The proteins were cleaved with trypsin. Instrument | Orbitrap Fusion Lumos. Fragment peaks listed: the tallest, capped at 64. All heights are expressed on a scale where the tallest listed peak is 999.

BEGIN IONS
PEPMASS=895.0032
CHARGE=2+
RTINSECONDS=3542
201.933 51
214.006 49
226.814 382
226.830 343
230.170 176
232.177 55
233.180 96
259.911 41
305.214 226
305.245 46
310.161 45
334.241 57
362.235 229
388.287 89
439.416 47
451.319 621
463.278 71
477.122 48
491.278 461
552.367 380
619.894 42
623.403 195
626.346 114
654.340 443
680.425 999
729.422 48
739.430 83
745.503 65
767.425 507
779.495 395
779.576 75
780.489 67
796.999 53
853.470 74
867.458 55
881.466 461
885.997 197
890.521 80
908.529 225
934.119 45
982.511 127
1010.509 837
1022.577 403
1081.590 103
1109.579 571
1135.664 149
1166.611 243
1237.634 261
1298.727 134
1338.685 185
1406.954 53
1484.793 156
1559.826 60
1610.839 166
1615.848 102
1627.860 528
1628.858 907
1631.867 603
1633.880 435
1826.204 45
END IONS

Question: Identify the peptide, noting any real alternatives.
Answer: [TMTpro]-GEYLNEVGATK[TMTpro]
Probability correct: 0.99

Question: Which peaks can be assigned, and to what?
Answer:
intact tag: 305.214
a1: 334.241
b1: 362.235
y1: 451.319
a2: 463.278
b2: 491.278
y2: 552.367
y3: 623.403
a3: 626.346
b3: 654.340
y4: 680.425
a4: 739.430
b4: 767.425
y5: 779.495
a5: 853.470
b5: 881.466
precursor-H2O²⁺: 885.997
y6-H2O: 890.521
y6: 908.529
a6: 982.511
b6: 1010.509
y7: 1022.577
a7: 1081.590
b7: 1109.579
y8: 1135.664
b9: 1237.634
y9: 1298.727
b10: 1338.685

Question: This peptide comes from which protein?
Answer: ABC-type organic solvent transporter, solute-binding periplasmic protein (Bd3120, Q6MIN3), residues 288 to 298.

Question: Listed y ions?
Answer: y1, y2, y3, y4, y5, y6, y7, y8 and y9.

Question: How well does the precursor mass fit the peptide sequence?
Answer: The calculated value is m/z 895.0030, and the resulting error is +0.2 ppm.

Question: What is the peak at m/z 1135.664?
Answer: The ion y8 accounts for m/z 1135.664: the last 8 residues (LNEVGATK), charge 1+.